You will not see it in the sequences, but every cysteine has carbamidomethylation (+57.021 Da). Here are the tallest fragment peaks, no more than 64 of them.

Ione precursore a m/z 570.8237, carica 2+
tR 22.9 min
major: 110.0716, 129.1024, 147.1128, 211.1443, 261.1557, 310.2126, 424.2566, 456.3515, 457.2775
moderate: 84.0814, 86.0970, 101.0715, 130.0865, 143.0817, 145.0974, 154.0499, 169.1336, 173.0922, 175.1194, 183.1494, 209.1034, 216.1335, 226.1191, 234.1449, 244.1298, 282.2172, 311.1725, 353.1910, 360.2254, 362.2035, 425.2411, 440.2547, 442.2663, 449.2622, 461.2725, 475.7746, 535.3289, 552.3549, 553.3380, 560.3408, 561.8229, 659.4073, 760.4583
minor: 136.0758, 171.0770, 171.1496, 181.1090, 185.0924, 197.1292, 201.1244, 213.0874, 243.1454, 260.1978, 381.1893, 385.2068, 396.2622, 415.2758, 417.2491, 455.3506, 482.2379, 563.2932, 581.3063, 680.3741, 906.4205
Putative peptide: TAAHTVVVGASK
Reliability: near certain
Not ruled out: -
Modified residues: none
Formula: C49H85N15O16
Monoisotopic mass: 1139.6299 Da
Explained intensity: 40%
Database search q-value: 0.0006
From protein: Peptidase M24 domain-containing protein (CELE_W08E12.7, Q9N5B3)
Protein positions: 131-142
Protein's organism: Caenorhabditis elegans
Neutral mass: 1139.633 Da
Peptide ends: one end was not made by the enzyme
Peaks accounted for: 129.1024 -> y1-18 | 147.1128 -> y1 | 110.0716 -> H immonium | 440.2547 -> y9-18(2+) | 84.0814 -> K-17 immonium | 234.1449 -> y2 | 173.0922 -> b2 | 130.0865 -> y1-17 | 449.2622 -> y9(2+) | 244.1298 -> b3 | 760.4583 -> y8 | 145.0974 -> a2 | 226.1191 -> b3-18 | 362.2035 -> y4 | 475.7746 -> y10-18(2+) | 561.8229 -> p-18(2+) | 461.2725 -> y5 | 353.1910 -> a4 | 216.1335 -> a3 | 659.4073 -> y7 | 560.3408 -> y6 | 581.3063 -> b6 | 381.1893 -> b4 | 680.3741 -> b7 | 563.2932 -> b6-18 | 482.2379 -> b5

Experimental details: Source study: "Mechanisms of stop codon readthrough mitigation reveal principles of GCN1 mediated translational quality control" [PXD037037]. The study's record names Caenorhabditis elegans and Homo sapiens. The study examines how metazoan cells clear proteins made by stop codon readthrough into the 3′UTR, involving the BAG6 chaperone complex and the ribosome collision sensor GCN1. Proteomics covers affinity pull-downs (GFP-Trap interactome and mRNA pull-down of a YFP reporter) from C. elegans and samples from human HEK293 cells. Protein digestion was performed with trypsin. Instrument = Q Exactive HF; fragmentation = HCD.